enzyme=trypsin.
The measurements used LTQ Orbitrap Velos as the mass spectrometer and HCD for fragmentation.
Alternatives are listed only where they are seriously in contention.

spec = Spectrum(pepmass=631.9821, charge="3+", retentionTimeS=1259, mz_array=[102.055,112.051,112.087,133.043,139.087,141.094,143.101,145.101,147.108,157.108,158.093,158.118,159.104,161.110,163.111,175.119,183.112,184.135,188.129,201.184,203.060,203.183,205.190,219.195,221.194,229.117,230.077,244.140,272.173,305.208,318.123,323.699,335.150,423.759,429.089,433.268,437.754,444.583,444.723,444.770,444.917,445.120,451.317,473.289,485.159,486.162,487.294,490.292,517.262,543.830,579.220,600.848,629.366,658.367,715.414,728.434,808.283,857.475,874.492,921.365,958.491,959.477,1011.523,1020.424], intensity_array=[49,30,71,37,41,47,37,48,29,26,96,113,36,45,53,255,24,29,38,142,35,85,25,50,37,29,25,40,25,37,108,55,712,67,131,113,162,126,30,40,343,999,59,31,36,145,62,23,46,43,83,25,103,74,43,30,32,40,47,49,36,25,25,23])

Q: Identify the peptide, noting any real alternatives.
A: [iTRAQ8plex]-QGRVEVLNDEDC[Carbamidomethyl]R
Probability: 99%
Other possibilities: n/a

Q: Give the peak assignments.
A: 175.119: y1; 335.150: y2; 579.220: y4; 808.283: y6; 921.365: y7; 1020.424: y8; 433.268: b1; 490.292: b2; 323.699: b3++; 874.492: b5; 437.754: b5++; 487.294: b6++; 543.830: b7++; 600.848: b8++; 658.367: b9++; 157.108: y1-H2O; 158.093: y1-NH3; 318.123: y2-NH3; 629.366: b3-NH3; 728.434: b4-NH3; 857.475: b5-NH3; 102.055: imm. E; 112.087: imm. R-NH3; 133.043: imm. C(cam); 305.208: cleaved tag